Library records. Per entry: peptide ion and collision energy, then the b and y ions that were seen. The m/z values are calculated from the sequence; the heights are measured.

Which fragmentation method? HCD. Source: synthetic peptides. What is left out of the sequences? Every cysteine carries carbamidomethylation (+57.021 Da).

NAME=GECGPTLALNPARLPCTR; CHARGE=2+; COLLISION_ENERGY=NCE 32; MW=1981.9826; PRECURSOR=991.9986
Ion m/z	relative abundance	annotation
175.119	0.348	y1
276.167	0.109	y2
533.250	0.446	y4
542.788	0.043	y9^2
634.848	0.043	y11^2
646.334	0.283	y5
691.390	0.109	y12^2
715.308	0.054	b7
786.345	0.043	b8
790.440	0.141	y14^2
818.951	0.217	y15^2
898.967	1.000	y16^2
963.488	0.054	y17^2
1013.472	0.043	b10
1337.663	0.152	b13
1450.747	0.152	b14

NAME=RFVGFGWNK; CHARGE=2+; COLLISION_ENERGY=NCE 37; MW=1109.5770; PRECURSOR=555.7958
Ion m/z	relative abundance	annotation
147.113	0.420	y1
261.156	0.360	y2
304.177	0.090	b2
403.245	0.080	b3
447.235	0.030	y3
460.267	0.210	b4
504.257	0.050	y4
607.335	0.240	b5
664.357	1.000	b6
708.346	0.040	y6
807.415	0.070	y7
850.436	0.380	b7
964.479	0.260	b8

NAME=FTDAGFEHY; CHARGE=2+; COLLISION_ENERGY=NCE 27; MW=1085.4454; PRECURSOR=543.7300
Ion m/z	relative abundance	annotation
182.081	0.050	y1
249.123	0.290	b2
319.140	0.230	y2
364.150	0.130	b3
435.187	0.030	b4
448.183	0.070	y3
453.193	0.020	b8^2
470.196	0.030	y8^2
595.251	0.060	y4
652.273	0.300	y5
723.310	0.310	y6
838.337	1.000	y7
939.384	0.380	y8

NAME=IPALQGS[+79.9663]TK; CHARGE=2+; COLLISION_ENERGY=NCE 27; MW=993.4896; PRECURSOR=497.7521
Ion m/z	relative abundance	annotation
147.113	0.050	y1
211.144	0.150	b2
248.160	0.060	y2
282.181	0.120	b3
395.265	0.020	b4
415.159	0.010	y3
441.210	1.000	y8^2
472.180	0.030	y4
523.324	0.020	b5
600.239	0.040	y5
713.323	0.090	y6
881.413	0.230	y8

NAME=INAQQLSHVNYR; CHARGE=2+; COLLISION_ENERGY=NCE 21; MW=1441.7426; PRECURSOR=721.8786
Ion m/z	relative abundance	annotation
175.119	0.130	y1
228.134	0.182	b2
299.171	0.117	b3
338.182	0.065	y2
427.230	0.234	b4
452.225	0.351	y3
508.767	0.052	y8^2
551.294	0.182	y4
555.289	0.234	b5
572.797	0.286	y9^2
608.315	1.000	y10^2
665.337	0.520	y11^2
668.373	0.143	b6
688.353	0.364	y5
775.385	0.844	y6
888.469	0.455	y7
892.464	0.117	b8
991.532	0.221	b9
1016.527	0.403	y8
1144.586	0.156	y9
1215.623	0.078	y10
1268.638	0.104	b11